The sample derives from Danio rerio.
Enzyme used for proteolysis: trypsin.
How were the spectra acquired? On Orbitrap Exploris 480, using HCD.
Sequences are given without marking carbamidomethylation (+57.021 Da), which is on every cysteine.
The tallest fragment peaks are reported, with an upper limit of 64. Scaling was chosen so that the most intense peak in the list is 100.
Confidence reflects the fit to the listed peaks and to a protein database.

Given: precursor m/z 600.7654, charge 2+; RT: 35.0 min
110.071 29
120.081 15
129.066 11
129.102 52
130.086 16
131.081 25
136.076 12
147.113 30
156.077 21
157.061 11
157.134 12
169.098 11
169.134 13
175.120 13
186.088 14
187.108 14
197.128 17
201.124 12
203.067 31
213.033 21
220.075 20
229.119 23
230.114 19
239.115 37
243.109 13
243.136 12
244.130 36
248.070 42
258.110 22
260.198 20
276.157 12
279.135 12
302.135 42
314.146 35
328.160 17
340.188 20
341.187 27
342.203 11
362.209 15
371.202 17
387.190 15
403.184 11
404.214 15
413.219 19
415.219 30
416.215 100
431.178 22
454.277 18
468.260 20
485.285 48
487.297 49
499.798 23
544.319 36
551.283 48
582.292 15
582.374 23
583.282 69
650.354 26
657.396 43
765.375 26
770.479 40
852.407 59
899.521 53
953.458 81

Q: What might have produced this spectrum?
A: SCTSDVFQEK
P(correct): 99%

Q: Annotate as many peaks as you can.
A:
* 120.081 = immonium F
* 129.102 = y1-H2O
* 130.086 = y1-NH3
* 147.113 = y1
* 220.075 = a2
* 248.070 = b2
* 276.157 = y2
* 302.135 = internal SDV
* 387.190 = y3-NH3
* 403.184 = internal TSDV
* 404.214 = y3
* 551.283 = y4
* 650.354 = y5
* 765.375 = y6
* 852.407 = y7
* 953.458 = y8

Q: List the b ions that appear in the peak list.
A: b2.

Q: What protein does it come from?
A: Uncharacterized protein isoform X1 (LOC100330485, A0A8M9PY66), residues 154 to 163.

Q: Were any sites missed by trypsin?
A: Zero.